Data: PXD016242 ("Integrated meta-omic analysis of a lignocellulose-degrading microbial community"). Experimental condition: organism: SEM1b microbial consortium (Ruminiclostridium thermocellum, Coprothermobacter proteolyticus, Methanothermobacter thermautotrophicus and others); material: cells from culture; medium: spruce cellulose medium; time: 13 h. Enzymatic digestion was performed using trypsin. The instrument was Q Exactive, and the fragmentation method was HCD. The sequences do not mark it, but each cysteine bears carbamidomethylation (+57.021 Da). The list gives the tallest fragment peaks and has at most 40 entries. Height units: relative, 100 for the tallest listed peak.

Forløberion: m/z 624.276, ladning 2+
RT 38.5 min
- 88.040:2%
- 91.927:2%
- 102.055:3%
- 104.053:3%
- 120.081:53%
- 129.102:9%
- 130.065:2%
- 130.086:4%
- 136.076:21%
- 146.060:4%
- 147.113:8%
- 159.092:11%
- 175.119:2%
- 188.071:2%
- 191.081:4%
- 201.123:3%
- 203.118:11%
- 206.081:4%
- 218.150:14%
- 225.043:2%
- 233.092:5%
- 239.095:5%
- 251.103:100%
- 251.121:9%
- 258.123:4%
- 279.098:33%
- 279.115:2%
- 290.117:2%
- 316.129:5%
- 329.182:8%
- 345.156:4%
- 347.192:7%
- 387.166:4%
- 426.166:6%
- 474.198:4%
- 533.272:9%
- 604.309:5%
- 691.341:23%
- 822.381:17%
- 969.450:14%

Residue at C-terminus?
Lysine (K).

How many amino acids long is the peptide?
10 amino acid residues.

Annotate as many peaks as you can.
251.10 a2, 120.08 imm(F), 279.10 b2, 691.34 y6, 136.08 imm(Y), 822.38 y7, 218.15 y2, 969.45 y8, 159.09 imm(W), 533.27 y4, 251.12 int(FM-28), 129.10 y1-18, 147.11 y1, 329.18 y3-18, 347.19 y3, 426.17 b3, 316.13 int(WE), 604.31 y5, 387.17 int(AWE), 130.09 y1-17, 258.12 int(AW), 345.16 int(SAW), 474.20 int(SAWE), 201.12 y2-17, 104.05 imm(M), 102.06 imm(E), 290.12 int(MSA), 279.12 int(FM), 88.04 a1

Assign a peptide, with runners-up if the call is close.
DYFMSAWEAK
Estimated confidence: 0.99
Other possibilities: none in contention

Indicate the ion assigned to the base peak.
The identity of the m/z 251.103 peak is a2: the first 2 residues (DY), charge 1+, minus CO.

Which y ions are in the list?
y1, y2, y3, y4, y5, y6, y7 and y8.

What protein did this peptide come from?
ATP-dependent Clp protease proteolytic subunit (clpP, L7VV32, Thermoclostridium stercorarium), residues 172 to 181.